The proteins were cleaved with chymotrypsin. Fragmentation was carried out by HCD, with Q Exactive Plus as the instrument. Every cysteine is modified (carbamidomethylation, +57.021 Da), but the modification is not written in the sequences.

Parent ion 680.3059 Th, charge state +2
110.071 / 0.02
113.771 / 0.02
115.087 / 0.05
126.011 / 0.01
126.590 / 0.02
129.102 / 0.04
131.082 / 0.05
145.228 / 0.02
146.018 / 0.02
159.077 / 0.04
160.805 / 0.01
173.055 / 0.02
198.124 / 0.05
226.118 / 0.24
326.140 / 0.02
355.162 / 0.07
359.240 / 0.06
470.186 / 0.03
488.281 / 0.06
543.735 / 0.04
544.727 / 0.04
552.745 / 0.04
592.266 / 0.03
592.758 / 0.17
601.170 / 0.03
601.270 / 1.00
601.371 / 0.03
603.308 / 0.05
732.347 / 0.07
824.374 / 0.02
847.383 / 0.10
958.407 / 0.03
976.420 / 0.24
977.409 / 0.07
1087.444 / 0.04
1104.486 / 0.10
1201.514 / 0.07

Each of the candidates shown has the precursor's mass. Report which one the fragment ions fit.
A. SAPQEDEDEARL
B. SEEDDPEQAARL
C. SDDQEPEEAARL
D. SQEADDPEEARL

SAPQEDEDEARL, choice A.

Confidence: high, 99%
Annotation:
- y3+, 359.24
- y4+, 488.28
- y5+, 603.31
- y6+, 732.35
- y7+, 847.38
- y8+, 976.42
- y9+, 1104.49
- y9++, 552.75
- y10+, 1201.51
- y10++, 601.27
- b2+, 159.08
- y8-H2O+, 958.41
- y9-NH3+, 1087.44
- y9-H2O++, 543.74
- y10-H2O++, 592.27
- y10-NH3++, 592.76
- a2+, 131.08
- int. PQ-CO, 198.12
- int. PQ, 226.12
- int. PQE, 355.16
- int. PQED, 470.19